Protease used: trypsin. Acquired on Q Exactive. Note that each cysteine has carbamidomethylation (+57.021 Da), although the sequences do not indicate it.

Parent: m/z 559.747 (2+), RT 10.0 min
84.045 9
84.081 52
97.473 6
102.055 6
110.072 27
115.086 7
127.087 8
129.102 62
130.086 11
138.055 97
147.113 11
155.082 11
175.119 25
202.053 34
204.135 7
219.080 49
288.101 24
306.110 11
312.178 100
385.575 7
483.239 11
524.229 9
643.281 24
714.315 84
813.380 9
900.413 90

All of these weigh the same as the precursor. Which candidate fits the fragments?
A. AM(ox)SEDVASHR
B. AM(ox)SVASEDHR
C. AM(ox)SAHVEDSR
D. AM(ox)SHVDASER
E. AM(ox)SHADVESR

B

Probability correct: 99%
Annotation:
m/z 312.178: y2
m/z 900.413: y8
m/z 714.315: y6
m/z 219.080: b2
m/z 110.072: immonium H
m/z 175.119: y1
m/z 288.101: b3-18
m/z 643.281: y5
m/z 306.110: b3
m/z 155.082: b2-64
m/z 813.380: y7
m/z 524.229: y9^2+
m/z 84.045: immonium E-18
m/z 102.055: immonium E